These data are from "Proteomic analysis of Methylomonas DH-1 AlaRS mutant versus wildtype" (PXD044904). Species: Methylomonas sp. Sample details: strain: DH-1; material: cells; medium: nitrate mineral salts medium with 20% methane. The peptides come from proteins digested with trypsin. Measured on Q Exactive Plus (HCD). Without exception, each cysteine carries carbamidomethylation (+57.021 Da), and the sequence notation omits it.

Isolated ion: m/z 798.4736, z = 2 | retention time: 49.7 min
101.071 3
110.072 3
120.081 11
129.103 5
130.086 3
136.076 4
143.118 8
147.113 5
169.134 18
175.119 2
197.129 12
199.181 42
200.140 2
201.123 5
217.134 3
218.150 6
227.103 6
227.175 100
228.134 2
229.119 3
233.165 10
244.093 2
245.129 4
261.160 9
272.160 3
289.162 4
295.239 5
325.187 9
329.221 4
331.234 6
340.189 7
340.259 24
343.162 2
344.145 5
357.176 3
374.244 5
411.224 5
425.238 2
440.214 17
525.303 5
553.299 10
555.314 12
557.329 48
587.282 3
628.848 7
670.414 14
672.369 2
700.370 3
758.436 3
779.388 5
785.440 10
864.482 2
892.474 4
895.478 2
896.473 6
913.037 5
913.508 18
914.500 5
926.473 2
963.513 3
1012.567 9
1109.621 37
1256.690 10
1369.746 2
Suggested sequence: LLIFPVQDLPELAK [0.99]
Modified residues: none
Molecular formula: C77H126N16O20
Calculated monoisotopic mass: 1594.9334 Da
Explained intensity: 83%
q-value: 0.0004
Protein match: DNA topoisomerase 4 subunit A (parC, A0AA91DEY3)
Precursor neutral mass: 1594.933 Da
Fragment matches: 101.071 imm(Q) | 120.081 imm(F) | 129.103 y1-H2O | 130.086 y1-NH3 | 147.113 y1 | 169.134 internal PV-CO | 197.129 internal PV | 199.181 a2 | 200.140 y2-H2O | 201.123 y2-NH3 | 217.134 internal FP-CO | 218.150 y2 | 227.103 internal PE | 227.175 b2 | 228.134 internal VQ | 229.119 internal DL | 233.165 internal IF-CO | 244.093 internal QD | 245.129 internal FP | 261.160 internal IF | 325.187 internal PVQ | 331.234 y3 | 340.189 internal LPE | 340.259 b3 | 343.162 internal VQD | 357.176 internal QDL | 374.244 internal LIF | 411.224 internal PELA | 440.214 internal PVQD | 553.299 internal PVQDL | 555.314 y10++ | 557.329 y5 | 628.848 y11++ | 670.414 y6 | 785.440 y7 | 896.473 y8-NH3 | 1012.567 y9 | 1109.621 y10 | 1256.690 y11